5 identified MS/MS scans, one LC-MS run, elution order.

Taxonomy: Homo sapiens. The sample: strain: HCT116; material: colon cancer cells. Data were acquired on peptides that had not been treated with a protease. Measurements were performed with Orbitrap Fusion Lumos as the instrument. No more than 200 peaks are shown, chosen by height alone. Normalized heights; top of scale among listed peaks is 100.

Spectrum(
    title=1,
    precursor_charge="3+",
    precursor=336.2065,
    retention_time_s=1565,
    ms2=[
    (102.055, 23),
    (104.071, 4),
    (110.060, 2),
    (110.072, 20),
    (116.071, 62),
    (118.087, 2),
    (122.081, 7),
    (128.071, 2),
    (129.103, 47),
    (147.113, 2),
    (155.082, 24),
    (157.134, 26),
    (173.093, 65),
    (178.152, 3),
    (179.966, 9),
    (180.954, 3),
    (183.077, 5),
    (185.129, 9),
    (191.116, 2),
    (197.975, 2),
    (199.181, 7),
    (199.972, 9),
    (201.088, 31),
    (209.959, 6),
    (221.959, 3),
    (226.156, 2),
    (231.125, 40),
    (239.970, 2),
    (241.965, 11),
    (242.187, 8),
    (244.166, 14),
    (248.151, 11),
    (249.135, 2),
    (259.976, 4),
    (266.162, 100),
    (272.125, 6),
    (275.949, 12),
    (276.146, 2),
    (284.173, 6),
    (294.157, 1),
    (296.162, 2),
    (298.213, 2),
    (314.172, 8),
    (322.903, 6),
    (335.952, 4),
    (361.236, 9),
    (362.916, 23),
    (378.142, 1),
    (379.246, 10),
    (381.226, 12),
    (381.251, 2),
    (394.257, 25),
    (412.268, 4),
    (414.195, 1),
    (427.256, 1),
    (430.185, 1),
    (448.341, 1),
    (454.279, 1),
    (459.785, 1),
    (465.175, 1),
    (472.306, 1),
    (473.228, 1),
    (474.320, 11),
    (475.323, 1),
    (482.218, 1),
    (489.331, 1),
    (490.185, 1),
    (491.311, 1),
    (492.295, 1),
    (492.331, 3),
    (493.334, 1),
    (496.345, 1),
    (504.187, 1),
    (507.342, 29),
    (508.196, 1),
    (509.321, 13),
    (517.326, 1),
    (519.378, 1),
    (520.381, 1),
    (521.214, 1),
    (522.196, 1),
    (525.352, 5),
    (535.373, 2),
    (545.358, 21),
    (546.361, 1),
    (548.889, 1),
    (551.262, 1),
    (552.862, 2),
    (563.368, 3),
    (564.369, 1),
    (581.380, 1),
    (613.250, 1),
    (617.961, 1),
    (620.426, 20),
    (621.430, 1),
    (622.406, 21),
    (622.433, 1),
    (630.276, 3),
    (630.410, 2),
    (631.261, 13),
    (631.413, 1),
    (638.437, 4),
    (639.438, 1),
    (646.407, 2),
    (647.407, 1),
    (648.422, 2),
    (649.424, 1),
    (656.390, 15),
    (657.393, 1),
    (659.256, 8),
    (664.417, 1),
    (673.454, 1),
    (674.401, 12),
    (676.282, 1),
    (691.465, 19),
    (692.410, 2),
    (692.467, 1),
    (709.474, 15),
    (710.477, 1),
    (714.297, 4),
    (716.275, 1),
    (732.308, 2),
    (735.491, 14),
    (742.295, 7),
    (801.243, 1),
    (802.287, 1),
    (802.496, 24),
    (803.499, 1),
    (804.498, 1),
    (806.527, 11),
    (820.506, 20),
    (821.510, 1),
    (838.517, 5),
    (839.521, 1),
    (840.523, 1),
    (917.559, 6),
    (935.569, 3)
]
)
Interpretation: AEALIKHKP (0.99)
Mods: none | Error: +0.6 ppm | Bonds covered: 8 of 8 | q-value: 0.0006 | Neutral mass: 1005.598 Da
What each peak is: 102.06 = immonium E; 110.07 = immonium H; 116.07 = y1; 173.09 = a2; 183.08 = b2-H2O; 191.12 = y3++; 201.09 = b2; 226.16 = y2-H2O; 244.17 = y2; 272.13 = b3; 296.16 = int. EAL-H2O; 298.21 = int. ALI; 314.17 = int. EAL; 379.25 = int. IKH; 381.23 = y3; 394.26 = int. KHK; 427.26 = int. EALI; 491.31 = y4-H2O; 492.30 = y4-NH3; 492.33 = int. LIKH; 493.33 = int. LIKH isotope; 507.34 = int. IKHK; 509.32 = y4; 622.41 = y5; 735.49 = y6; 806.53 = y7; 917.56 = y8-H2O; 935.57 = y8

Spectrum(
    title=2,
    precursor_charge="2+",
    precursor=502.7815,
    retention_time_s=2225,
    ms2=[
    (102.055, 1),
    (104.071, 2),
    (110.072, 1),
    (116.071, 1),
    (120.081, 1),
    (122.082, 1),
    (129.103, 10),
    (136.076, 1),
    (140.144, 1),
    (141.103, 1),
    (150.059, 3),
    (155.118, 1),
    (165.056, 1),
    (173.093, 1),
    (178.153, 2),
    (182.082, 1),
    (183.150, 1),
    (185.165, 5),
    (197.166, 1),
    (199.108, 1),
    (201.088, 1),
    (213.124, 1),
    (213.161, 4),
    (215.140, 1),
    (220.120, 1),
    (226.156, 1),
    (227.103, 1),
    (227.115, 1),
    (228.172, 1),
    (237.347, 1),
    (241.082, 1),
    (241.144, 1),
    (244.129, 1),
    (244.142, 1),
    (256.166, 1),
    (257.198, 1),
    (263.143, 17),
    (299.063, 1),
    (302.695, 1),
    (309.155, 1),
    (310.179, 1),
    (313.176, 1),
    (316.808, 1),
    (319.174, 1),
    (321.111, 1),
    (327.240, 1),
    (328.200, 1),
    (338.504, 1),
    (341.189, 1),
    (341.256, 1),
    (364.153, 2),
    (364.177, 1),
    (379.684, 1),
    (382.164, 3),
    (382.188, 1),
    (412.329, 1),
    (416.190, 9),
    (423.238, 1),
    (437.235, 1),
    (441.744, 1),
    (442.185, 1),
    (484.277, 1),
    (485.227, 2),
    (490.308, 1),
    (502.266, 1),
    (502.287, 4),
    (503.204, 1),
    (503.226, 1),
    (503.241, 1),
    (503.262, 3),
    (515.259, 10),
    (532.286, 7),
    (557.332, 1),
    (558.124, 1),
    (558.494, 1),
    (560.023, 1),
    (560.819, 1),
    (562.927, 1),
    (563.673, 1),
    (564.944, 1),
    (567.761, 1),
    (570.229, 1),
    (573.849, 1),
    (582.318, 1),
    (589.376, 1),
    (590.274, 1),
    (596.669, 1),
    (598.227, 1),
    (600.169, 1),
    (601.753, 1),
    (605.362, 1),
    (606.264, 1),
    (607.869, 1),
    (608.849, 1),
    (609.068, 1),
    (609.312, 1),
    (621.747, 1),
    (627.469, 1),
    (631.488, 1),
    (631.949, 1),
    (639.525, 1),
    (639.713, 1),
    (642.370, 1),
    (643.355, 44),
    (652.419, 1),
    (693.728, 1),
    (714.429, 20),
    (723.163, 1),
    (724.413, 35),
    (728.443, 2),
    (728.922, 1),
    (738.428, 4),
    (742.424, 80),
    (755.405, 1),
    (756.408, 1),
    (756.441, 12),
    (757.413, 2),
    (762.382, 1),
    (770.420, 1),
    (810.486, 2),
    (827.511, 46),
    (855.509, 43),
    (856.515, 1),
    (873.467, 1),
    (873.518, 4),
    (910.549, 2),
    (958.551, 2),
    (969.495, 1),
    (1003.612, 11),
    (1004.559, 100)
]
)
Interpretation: SRGDVKVIM (0.99)
Mods: none | Error: -0.0 ppm | Bonds covered: 6 of 8 | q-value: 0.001 | Neutral mass: 1003.548 Da
What each peak is: 150.06 = y1; 185.17 = int. VI-CO; 213.16 = int. VI; 227.12 = b2-NH3; 228.17 = int. VK; 244.14 = b2; 263.14 = y2; 313.18 = b6-H2O++; 327.24 = int. VKV; 341.26 = int. KVI; 416.19 = b4; 490.31 = y4; 515.26 = b5; 589.38 = y5; 643.36 = b6; 714.43 = a7; 724.41 = b7-H2O; 742.42 = b7; 827.51 = a8; 855.51 = b8; 856.52 = b8 isotope; 1004.56 = precursor

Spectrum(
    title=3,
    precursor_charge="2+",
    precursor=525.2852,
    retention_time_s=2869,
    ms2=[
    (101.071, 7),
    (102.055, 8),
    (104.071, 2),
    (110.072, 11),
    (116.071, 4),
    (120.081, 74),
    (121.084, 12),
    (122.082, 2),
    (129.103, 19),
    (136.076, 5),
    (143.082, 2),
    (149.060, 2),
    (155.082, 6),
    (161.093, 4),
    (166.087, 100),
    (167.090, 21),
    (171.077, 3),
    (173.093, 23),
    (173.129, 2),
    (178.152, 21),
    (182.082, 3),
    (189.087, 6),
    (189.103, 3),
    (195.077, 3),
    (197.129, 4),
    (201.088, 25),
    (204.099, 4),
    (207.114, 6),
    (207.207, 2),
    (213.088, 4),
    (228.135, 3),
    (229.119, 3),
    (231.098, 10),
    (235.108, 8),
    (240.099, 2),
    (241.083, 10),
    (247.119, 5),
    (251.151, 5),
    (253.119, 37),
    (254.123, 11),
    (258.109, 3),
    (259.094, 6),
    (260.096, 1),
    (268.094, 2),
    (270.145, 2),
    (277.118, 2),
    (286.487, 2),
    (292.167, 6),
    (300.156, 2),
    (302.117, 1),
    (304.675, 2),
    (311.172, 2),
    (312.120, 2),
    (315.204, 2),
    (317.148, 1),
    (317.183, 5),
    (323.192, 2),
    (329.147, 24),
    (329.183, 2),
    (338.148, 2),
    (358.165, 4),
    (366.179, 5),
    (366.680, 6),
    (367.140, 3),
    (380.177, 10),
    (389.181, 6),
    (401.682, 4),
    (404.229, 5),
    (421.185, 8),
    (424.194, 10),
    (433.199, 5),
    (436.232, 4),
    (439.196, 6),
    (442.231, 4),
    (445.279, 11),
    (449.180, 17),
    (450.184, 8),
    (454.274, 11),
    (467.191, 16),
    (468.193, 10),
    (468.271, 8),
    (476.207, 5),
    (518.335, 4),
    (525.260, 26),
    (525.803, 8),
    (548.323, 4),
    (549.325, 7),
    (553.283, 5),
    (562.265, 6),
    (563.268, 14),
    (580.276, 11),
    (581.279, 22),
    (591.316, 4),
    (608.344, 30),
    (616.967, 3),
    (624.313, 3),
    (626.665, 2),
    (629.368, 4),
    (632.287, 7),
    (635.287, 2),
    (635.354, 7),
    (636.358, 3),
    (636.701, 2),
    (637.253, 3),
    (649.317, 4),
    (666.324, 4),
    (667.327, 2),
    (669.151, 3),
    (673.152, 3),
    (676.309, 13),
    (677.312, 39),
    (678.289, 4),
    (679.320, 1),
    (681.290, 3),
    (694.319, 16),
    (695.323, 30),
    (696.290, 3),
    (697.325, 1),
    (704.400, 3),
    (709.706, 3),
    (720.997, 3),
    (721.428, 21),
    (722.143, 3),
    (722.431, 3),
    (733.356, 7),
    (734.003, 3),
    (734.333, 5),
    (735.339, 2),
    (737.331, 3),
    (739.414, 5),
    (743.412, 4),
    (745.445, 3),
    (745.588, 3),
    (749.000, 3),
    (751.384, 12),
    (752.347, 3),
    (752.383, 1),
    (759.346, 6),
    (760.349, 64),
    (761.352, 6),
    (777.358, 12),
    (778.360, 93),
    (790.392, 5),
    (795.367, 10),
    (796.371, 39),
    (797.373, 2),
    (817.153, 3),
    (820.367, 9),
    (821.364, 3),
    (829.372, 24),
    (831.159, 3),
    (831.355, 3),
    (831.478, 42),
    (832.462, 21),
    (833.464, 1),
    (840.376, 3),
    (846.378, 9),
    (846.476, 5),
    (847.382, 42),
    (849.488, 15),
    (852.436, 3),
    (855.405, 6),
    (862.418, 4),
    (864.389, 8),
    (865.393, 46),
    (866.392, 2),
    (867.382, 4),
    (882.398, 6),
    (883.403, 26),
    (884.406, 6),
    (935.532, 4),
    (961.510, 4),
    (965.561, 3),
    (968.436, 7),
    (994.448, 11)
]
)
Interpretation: AEQLYKLNA (0.90)
Mods: none | Error: +0.5 ppm | Bonds covered: 6 of 8 | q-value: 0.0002 | Neutral mass: 1048.556 Da
What each peak is: 101.07 = immonium Q; 102.06 = immonium E; 136.08 = immonium Y; 173.09 = a2; 201.09 = b2; 204.10 = y2; 300.16 = y3-NH3; 304.68 = y5++; 312.12 = b3-NH3; 317.18 = y3; 329.15 = b3; 442.23 = b4; 445.28 = y4; 591.32 = y5-NH3; 608.34 = y5; 704.40 = y6-NH3; 721.43 = y6; 722.43 = y6 isotope; 832.46 = y7-NH3; 833.46 = y7-NH3 isotope; 846.48 = b7; 849.49 = y7; 961.51 = y8-NH3
Probable co-eluting peptide: EEAHLNTSF/2 at m/z 524.24, with 166.09 = y1; 253.12 = y2; 259.09 = b2; 467.19 = b4; 580.28 = b5; 694.32 = b6; 795.37 = b7; 882.40 = b8

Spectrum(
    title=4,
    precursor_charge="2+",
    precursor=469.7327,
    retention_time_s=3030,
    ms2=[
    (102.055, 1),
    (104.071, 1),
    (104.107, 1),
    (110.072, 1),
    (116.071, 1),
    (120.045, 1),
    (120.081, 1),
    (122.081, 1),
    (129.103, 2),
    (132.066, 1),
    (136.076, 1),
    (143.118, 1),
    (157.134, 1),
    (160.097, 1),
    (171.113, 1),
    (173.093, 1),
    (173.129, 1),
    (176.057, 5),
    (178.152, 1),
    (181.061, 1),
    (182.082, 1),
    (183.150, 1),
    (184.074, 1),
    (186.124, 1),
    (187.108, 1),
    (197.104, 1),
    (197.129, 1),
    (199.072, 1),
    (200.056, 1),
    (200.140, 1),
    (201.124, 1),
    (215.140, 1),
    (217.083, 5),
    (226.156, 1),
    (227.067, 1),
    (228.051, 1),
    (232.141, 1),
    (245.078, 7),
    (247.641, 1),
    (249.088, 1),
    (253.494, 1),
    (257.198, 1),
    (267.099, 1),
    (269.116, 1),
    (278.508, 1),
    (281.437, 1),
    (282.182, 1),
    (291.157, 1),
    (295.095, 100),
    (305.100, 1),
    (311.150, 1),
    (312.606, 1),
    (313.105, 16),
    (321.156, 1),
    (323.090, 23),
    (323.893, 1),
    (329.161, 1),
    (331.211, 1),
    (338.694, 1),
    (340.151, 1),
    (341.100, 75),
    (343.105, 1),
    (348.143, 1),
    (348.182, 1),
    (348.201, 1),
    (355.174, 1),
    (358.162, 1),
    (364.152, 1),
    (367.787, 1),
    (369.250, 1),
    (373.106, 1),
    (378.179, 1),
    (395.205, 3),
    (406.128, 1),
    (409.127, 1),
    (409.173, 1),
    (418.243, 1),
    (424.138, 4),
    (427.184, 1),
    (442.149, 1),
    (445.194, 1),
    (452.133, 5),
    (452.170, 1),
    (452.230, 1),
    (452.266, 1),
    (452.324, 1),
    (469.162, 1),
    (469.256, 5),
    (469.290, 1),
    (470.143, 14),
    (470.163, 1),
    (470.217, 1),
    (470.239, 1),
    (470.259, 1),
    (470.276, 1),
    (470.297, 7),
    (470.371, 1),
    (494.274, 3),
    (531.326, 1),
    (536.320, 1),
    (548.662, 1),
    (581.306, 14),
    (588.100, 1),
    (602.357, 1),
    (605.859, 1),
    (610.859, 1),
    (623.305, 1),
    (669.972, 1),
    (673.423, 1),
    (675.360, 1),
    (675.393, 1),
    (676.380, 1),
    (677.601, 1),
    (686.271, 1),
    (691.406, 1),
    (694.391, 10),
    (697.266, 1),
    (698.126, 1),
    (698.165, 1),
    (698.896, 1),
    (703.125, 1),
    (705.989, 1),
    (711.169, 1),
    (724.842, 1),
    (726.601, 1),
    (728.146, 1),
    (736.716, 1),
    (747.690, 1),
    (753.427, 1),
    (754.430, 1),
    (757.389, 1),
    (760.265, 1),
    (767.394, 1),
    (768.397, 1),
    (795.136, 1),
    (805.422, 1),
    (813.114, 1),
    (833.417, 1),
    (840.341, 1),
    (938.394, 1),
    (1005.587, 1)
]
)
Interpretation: DELSVGRY (0.99)
Mods: none | Error: +0.4 ppm | Bonds covered: 5 of 7 | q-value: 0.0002 | Neutral mass: 937.451 Da
What each peak is: 102.06 = immonium E; 136.08 = immonium Y; 182.08 = y1; 217.08 = a2; 227.07 = b2-H2O; 245.08 = b2; 247.64 = y4++; 291.16 = y5++; 321.16 = y2-NH3; 338.69 = y6-H2O++; 340.15 = b3-H2O; 358.16 = b3; 378.18 = y3-NH3; 395.21 = y3; 427.18 = b4-H2O; 445.19 = b4; 494.27 = y4; 581.31 = y5; 676.38 = y6-H2O; 694.39 = y6; 757.39 = b7; 805.42 = y7-H2O

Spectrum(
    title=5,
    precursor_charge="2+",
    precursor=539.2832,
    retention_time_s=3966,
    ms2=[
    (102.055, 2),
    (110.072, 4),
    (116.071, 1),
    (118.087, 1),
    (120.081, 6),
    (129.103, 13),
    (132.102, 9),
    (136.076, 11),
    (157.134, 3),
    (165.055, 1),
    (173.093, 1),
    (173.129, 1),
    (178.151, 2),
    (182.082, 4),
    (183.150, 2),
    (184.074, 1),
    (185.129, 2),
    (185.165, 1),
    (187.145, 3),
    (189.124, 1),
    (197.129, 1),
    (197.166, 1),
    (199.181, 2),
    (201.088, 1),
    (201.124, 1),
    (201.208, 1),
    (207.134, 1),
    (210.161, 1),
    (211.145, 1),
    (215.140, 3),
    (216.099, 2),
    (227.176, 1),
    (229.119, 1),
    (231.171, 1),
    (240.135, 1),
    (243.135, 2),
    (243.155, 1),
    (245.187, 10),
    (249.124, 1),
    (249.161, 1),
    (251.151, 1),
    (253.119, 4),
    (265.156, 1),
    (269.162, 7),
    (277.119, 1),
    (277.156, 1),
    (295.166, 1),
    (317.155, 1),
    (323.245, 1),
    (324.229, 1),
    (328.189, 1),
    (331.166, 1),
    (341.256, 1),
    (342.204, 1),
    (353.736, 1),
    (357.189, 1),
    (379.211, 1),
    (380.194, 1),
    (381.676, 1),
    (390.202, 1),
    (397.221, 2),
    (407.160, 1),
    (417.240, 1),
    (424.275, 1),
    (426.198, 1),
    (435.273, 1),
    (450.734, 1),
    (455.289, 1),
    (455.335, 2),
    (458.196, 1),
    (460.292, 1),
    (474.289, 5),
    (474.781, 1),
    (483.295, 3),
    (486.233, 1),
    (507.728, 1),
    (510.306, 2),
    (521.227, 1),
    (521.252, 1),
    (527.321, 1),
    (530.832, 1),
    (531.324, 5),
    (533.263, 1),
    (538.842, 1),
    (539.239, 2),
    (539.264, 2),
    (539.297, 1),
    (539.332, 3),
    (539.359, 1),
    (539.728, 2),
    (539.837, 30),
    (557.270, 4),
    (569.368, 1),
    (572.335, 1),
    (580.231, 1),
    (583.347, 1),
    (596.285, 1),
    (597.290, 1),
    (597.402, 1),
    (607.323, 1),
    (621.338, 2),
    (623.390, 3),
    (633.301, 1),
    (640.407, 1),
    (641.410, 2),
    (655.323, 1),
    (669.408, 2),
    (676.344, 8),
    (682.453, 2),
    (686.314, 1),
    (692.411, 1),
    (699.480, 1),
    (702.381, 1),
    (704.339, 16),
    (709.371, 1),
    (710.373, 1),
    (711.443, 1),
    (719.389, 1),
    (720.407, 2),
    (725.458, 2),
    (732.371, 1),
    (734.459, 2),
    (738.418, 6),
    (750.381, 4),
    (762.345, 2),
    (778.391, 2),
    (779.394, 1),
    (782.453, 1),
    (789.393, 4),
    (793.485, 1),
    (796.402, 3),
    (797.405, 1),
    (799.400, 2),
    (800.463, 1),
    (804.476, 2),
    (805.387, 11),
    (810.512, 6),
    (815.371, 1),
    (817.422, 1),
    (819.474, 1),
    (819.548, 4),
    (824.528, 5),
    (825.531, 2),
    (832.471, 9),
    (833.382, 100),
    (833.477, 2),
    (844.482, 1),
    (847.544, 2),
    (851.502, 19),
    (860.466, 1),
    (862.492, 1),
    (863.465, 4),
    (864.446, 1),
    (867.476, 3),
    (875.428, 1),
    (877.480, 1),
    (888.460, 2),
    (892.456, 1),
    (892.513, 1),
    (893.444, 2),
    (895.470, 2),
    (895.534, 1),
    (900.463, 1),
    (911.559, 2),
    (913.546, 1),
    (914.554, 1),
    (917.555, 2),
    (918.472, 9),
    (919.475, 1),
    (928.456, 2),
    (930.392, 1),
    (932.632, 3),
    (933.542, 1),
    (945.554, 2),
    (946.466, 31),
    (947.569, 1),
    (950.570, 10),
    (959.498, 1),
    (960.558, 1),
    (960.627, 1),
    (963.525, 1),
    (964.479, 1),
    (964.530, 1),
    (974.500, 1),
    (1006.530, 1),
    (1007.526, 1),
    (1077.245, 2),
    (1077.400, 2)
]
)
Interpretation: AEREAFELL (0.99)
Mods: none | Error: +1.5 ppm | Bonds covered: 8 of 8 | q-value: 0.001 | Neutral mass: 1076.552 Da
What each peak is: 102.06 = immonium E; 120.08 = immonium F; 132.10 = y1; 173.09 = a2; 201.09 = b2; 215.14 = int. EL-CO; 227.18 = y2-H2O; 243.14 = int. EL; 245.19 = y2; 249.12 = int. FE-CO; 277.12 = int. FE; 357.19 = b3; 390.20 = int. FEL; 486.23 = b4; 557.27 = b5; 676.34 = a6; 704.34 = b6; 805.39 = a7; 815.37 = b7-H2O; 833.38 = b7; 877.48 = y7; 918.47 = a8; 919.48 = a8 isotope; 928.46 = b8-H2O; 946.47 = b8; 1006.53 = y8; 1007.53 = y8 isotope
Probable co-eluting peptide: KVLDILQHI/2 at m/z 539.83, with 269.16 = y2; 341.26 = b3; 397.22 = y3; 510.31 = y4; 569.37 = b5; 623.39 = y5; 682.45 = b6; 738.42 = y6; 810.51 = b7; 851.50 = y7; 947.57 = b8; 950.57 = y8